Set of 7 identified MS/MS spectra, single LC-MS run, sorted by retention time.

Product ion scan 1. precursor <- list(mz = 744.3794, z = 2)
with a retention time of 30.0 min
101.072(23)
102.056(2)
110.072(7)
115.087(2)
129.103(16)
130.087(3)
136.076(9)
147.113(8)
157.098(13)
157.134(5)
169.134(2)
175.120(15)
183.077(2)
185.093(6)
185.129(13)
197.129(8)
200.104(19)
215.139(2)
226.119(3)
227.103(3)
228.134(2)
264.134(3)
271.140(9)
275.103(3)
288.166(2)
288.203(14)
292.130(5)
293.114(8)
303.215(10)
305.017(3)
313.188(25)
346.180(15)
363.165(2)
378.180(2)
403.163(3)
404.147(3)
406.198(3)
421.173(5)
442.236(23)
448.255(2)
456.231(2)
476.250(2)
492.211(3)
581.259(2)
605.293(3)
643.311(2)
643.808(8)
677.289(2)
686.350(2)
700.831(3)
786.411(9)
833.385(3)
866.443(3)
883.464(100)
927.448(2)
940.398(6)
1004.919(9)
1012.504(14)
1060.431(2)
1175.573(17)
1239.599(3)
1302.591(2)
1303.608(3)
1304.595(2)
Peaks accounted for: y1 +R at 175.12, y2 +K at 303.22, y6 at 786.41, y7 +P at 883.46, y7++ at 442.24, y8 +E at 1012.50, y9 +Y at 1175.57, b2 +LA at 185.13, b3 +Q at 313.19, b4 +Y at 476.25, b5 +E at 605.29, b8 +PPQ at 927.45, y7-NH3 at 866.44, y10-H2O++ at 643.31, y10-NH3++ at 643.81, a2 at 157.13, a4 at 448.26, int. AQ at 200.10, int. PQ at 226.12, int. EP at 227.10, int. QY-CO at 264.13, int. YE-H2O at 275.10, int. QY at 292.13, int. YE at 293.11, int. AQY at 363.17, int. QYE-H2O at 403.16, int. QYE at 421.17, int. AQYE at 492.21, int. PPQEE at 581.26, immonium Q at 101.07, immonium E at 102.06, immonium Y at 136.08
Likeliest peptide: LAQYEPPQEEKR, probability 99%
Neutral mass: 1486.744 Da

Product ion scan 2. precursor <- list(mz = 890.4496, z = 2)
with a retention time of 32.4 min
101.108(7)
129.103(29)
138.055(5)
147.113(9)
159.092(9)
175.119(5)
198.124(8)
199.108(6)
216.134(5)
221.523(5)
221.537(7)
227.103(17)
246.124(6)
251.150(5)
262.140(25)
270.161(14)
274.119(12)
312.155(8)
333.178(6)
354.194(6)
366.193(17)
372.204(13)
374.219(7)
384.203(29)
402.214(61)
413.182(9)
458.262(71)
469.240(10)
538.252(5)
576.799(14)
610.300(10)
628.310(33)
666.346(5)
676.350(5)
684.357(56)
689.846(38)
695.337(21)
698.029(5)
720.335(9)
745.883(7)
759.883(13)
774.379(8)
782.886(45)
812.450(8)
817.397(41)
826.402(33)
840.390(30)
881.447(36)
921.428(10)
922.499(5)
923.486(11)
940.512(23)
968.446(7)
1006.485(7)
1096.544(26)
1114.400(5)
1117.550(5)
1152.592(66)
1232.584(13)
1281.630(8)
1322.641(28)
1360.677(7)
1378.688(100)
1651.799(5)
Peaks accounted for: y1 +K at 147.11, y2 +D at 262.14, y4 +PV at 458.26, y6 +PE at 684.36, y7 +K at 812.45, y8 +Q at 940.51, y10 +PD at 1152.59, y10++ at 576.80, y11 +E at 1281.63, y12 +P at 1378.69, y12++ at 689.85, y13++ +W at 782.89, y14 +S at 1651.80, y14++ at 826.40, b2 +KS at 216.13, b3 +W at 402.21, b5 +PE at 628.31, b7 +PD at 840.39, b8 +Q at 968.45, b9 +K at 1096.54, b11 +PE at 1322.64, b13++ +PV at 759.88, b14++ +D at 817.40, y1-H2O at 129.10, y6-H2O at 666.35, y8-H2O at 922.50, y8-NH3 at 923.49, y12-H2O at 1360.68, y13-NH3++ at 774.38, b2-H2O at 198.12, b2-NH3 at 199.11, b3-H2O at 384.20, b5-H2O at 610.30, a1 at 101.11, a3 at 374.22, precursor-H2O++ at 881.45, int. PE at 227.10, int. SW-CO at 246.12, int. SW at 274.12, int. PVD at 312.16, int. WPE at 413.18, int. PDQK at 469.24, int. PEPVD at 538.25, int. PEPDQK at 695.34, immonium W at 159.09
Likeliest peptide: KSWPEPDQKPEPVDK, probability 99%
Neutral mass: 1778.885 Da

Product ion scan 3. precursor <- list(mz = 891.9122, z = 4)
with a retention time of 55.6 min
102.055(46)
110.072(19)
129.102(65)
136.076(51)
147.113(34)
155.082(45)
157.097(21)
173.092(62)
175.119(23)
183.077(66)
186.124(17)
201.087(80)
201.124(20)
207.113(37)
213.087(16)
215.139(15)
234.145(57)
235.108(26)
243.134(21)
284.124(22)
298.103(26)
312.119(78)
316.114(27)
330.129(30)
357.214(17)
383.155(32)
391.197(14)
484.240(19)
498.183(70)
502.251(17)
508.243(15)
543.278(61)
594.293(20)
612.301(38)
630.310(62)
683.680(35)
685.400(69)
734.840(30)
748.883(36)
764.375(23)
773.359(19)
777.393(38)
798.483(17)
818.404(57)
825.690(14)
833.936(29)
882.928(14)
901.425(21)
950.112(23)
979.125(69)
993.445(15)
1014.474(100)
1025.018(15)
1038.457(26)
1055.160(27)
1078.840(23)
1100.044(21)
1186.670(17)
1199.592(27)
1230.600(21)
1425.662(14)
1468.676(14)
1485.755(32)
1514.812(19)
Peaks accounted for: y1 +K at 147.11, y2 +S at 234.15, y5 +PPD at 543.28, y6 +S at 630.31, y10 at 1014.47, y12 +GK at 1199.59, y15++ +PSL at 748.88, y16++ +G at 777.39, y17++ +L at 833.94, y22++ at 1100.04, y27+++ at 950.11, y28+++ +S at 979.13, y30+++ +DL at 1055.16, y31+++ +A at 1078.84, b2 +EA at 201.09, b3 +E at 330.13, y1-H2O at 129.10, y6-H2O at 612.30, y18-NH3++ at 882.93, b2-H2O at 183.08, b3-H2O at 312.12, b4-H2O at 383.16, b5-H2O at 498.18, a1 at 102.06, a2 at 173.09, int. GP at 155.08, int. GK at 186.12, int. LS at 201.12, int. SF-CO at 207.11, int. PD at 213.09, int. SF at 235.11, int. PGE at 284.12, int. EAD-H2O at 298.10, int. EAD at 316.11, immonium H at 110.07, immonium Y at 136.08
Likeliest peptide: EAEADLSFDSYHSTQTDLGPSLGKPGETSPPDSK via the M+1 peak, probability 90%
Neutral mass: 3563.620 Da (M+1 peak)

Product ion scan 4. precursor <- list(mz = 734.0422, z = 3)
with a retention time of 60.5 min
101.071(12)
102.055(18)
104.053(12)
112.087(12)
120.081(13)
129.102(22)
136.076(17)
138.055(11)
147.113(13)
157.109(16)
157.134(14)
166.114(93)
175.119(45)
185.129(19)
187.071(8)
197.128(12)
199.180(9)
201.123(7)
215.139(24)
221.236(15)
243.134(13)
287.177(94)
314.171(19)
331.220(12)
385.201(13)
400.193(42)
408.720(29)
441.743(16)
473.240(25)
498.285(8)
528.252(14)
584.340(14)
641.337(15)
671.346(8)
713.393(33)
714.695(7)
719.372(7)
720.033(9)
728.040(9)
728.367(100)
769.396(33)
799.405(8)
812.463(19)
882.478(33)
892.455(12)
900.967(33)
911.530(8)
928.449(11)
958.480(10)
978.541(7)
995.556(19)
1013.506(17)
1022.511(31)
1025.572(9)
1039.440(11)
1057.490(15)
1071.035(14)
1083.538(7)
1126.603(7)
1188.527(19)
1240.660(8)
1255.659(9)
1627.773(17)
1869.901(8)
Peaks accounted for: y1 +R at 175.12, y2 +R at 331.22, y2++ at 166.11, y4++ +LE at 287.18, y6++ +QD at 408.72, y7++ +E at 473.24, y14++ at 900.97, y15++ +D at 958.48, y16++ +Q at 1022.51, b3 +RQD at 400.19, b4 +Q at 528.25, b5 +L at 641.34, b6 +Q at 769.40, b6++ at 385.20, b7 +L at 882.48, b7++ at 441.74, b8 +L at 995.56, b8++ at 498.29, b9 +M at 1126.60, b13 at 1627.77, b15 +LE at 1869.90, b16++ +R at 1013.51, y1-H2O at 157.11, y5-NH3 at 671.35, y6-NH3 at 799.41, y7-NH3 at 928.45, y8-NH3 at 1057.49, y9-NH3 at 1188.53, y14-NH3++ at 892.46, b8-NH3 at 978.54, precursor-H2O+++ at 728.04, precursor-NH3+++ at 728.37, int. LE-CO at 215.14, int. LE at 243.13, immonium Q at 101.07, immonium E at 102.06, immonium M at 104.05, immonium R-NH3 at 112.09
Likeliest peptide: RQDQLQLLMEEQDLERR, probability 99%
Neutral mass: 2199.105 Da

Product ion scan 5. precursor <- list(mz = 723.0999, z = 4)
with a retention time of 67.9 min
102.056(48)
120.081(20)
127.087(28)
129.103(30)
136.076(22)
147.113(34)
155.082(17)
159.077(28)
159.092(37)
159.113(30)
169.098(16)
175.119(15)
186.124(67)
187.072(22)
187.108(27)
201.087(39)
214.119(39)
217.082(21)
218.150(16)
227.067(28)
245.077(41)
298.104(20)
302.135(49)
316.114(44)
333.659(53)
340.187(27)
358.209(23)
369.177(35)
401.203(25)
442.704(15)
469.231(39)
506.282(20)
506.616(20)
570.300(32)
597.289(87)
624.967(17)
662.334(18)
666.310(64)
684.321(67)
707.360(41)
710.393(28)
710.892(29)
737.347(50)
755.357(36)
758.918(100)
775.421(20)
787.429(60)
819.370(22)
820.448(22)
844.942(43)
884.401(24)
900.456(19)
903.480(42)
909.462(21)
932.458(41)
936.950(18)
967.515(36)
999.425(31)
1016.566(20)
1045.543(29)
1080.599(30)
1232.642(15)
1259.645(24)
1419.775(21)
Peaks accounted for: y1 +K at 147.11, y2 +A at 218.15, y6 at 570.30, y7 +H at 707.36, y8 +I at 820.45, y9 +F at 967.52, y10 +L at 1080.60, y13 +PEL at 1419.78, y13++ at 710.39, y14++ +P at 758.92, y14+++ at 506.28, y15++ +G at 787.43, y16++ +D at 844.94, y17++ +E at 909.46, y26++++ at 684.32, y1-H2O at 129.10, y17-H2O++ at 900.46, int. GEE-H2O at 298.10, int. GEE at 316.11, int. PEL at 340.19, immonium E at 102.06, immonium F at 120.08, y14+++ isotope at 506.62, y13++ isotope at 710.89
Likeliest peptide: [Acetyl]-IGEEQSAEDAEDGPPELLFIHGGHTAK, probability 90%
Neutral mass: 2888.370 Da

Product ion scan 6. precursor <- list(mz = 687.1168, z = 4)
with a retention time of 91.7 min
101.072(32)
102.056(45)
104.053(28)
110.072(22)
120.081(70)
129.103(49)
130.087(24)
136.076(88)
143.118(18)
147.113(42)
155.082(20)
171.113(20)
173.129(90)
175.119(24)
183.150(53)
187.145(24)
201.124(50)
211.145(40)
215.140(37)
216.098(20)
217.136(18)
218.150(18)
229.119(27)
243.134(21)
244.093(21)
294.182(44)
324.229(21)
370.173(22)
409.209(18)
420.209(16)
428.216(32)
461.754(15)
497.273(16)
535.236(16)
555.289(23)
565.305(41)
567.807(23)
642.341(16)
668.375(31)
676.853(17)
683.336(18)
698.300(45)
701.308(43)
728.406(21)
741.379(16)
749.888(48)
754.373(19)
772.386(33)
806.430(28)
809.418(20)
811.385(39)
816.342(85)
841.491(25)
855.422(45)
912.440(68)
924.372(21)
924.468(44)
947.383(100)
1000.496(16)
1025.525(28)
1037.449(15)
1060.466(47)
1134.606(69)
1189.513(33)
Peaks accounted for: y1 +K at 147.11, y2 +A at 218.15, y4 +SD at 420.21, y5 +D at 535.24, y6 +Y at 698.30, y7 +L at 811.39, y8 +L at 924.47, y10 +PI at 1134.61, y10++ at 567.81, b5 at 555.29, b6 +L at 668.38, b10++ at 565.31, b12++ +PG at 642.34, b14++ +SQ at 749.89, b15++ +L at 806.43, y1-H2O at 129.10, y1-NH3 at 130.09, y2-NH3 at 201.12, b13-H2O++ at 676.85, b14-NH3++ at 741.38, int. LPI at 324.23, int. PGSQ at 370.17, immonium Q at 101.07, immonium F at 120.08, immonium Y at 136.08
Likeliest peptide: RSPDVLKDFAPGSQLPILLYDSDAK, probability 99%
Neutral mass: 2744.438 Da

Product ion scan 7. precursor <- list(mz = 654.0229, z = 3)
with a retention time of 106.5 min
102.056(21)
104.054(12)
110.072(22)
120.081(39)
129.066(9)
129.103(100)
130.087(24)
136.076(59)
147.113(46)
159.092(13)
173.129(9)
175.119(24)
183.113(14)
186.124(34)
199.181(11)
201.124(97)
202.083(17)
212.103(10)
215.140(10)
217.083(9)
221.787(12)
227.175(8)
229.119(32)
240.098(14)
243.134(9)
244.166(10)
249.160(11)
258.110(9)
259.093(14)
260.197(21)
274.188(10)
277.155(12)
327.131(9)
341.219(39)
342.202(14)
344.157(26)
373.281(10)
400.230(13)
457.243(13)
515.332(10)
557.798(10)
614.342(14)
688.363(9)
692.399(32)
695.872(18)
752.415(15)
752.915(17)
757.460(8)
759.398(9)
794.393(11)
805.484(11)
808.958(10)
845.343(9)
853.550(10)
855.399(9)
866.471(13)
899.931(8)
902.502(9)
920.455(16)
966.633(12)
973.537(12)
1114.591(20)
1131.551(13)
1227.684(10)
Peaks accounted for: y1 +K at 147.11, y2 +L at 260.20, y3 +I at 373.28, y6 +FGD at 692.40, y7 +I at 805.48, y10 +GDH at 1114.59, y10++ at 557.80, y11 +I at 1227.68, y11++ at 614.34, y12++ +Y at 695.87, y13++ +L at 752.42, y14++ +I at 808.96, y15++ +D at 866.47, b3 +[Carbamyl]-GKD at 344.16, b4 +I at 457.24, b14++ at 794.39, y1-H2O at 129.10, y1-NH3 at 130.09, b2-NH3 at 212.10, b3-NH3 at 327.13, b5-NH3++ at 277.16, int. DIL at 342.20, immonium H at 110.07, immonium F at 120.08, immonium Y at 136.08, y13++ isotope at 752.92
Likeliest peptide: [Carbamyl]-GKDILYIGDHIFGDILK, probability 99%
Neutral mass: 1959.047 Da

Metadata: Derived from Homo sapiens. Experimental condition: material: bladder tissue; method: LC-MS/MS, Q Exactive HF. Protease for the digest: trypsin. For these spectra the fragmentation method was HCD.